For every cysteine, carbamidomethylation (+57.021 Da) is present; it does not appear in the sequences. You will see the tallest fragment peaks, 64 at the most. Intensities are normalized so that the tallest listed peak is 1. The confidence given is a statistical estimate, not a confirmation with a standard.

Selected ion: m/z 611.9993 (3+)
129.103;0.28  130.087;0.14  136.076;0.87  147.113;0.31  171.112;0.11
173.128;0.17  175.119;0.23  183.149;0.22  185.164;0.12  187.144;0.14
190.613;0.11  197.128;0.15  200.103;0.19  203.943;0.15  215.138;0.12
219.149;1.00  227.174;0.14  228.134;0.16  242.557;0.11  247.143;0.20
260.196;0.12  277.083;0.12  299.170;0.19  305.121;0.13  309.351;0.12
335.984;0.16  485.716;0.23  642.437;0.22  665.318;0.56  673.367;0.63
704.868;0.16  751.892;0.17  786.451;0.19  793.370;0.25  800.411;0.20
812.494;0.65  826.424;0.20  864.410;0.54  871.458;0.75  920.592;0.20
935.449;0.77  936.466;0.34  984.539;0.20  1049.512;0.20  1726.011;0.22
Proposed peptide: FVGGIAQIIAAQEEM[+15.9949]LK 99%
Modified residues: oxidation on M15 | Chemical formula: C82H136N20O25S | Share of listed intensity explained: 46% | Bonds covered: 9 of 16 | From protein: Talin-2 (TLN2, Q9Y4G6) | Organism: Homo sapiens
Peak identities:
mz,ion
129.103,y1-H2O
130.087,y1-NH3
147.113,y1
219.149,a2
228.134,internal GGI
247.143,b2
260.196,y2
299.170,internal GGIA
665.318,y5
673.367,b7
786.451,b8
793.370,y6
800.411,y7-CH4SO
864.410,y7
935.449,y8
984.539,y9-CH4SO

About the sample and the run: Biological source: Homo sapiens. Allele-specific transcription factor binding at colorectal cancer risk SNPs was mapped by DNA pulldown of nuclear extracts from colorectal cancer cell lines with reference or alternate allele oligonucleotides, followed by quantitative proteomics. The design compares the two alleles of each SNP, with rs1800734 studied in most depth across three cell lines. The sample: strain: LoVo. Proteolysis was carried out with trypsin. Fragmented by HCD.